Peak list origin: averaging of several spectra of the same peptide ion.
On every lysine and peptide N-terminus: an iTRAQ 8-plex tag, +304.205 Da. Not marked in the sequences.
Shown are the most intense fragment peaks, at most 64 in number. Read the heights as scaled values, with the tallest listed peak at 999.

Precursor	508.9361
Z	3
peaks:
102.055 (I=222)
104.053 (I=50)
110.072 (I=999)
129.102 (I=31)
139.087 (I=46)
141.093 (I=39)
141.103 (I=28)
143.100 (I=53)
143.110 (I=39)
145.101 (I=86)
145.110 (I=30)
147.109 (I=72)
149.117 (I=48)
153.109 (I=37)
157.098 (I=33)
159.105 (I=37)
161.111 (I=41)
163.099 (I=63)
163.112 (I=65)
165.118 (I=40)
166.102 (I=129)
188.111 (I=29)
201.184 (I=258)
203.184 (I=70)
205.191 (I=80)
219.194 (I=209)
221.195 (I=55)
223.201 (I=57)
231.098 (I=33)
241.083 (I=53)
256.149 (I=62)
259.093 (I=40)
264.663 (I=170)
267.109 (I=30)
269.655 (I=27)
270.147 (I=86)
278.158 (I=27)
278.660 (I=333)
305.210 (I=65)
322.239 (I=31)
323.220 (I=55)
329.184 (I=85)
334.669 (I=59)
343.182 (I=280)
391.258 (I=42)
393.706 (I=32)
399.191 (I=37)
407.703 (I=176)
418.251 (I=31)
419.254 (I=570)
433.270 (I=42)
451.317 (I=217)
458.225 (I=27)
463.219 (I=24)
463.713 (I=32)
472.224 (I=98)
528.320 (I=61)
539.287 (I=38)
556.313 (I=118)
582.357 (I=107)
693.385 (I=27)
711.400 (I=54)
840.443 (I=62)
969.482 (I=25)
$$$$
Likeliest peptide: NHEEEMK
Conf.: almost certain
Alternative assignments: n/a
Elemental formula: C50[13C]14H105N17[15N]2O21S | Calculated monoisotopic mass: 1523.7864 Da | Bonds covered: 6 of 6
Peaks accounted for: immonium E = 102.055; immonium M = 104.053; immonium H = 110.072; internal EE-CO = 231.098; internal EE-H2O = 241.083; internal EE = 259.093; internal HE = 267.109; b2-H2O++ = 269.655; b2-NH3++ = 270.147; b2++ = 278.660; tag ion = 305.210; b3-NH3++ = 334.669; b3++ = 343.182; a1+ = 391.258; b4-NH3++ = 399.191; b4++ = 407.703; b1+ = 419.254; y1+ = 451.317; b5-H2O++ = 463.219; b5-NH3++ = 463.713; b5++ = 472.224; a2+ = 528.320; b2-NH3+ = 539.287; b2+ = 556.313; y2+ = 582.357; y3-H2O+ = 693.385; y3+ = 711.400; y4+ = 840.443; y5+ = 969.482

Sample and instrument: organism=Escherichia coli. Ion dissociation was performed by HCD.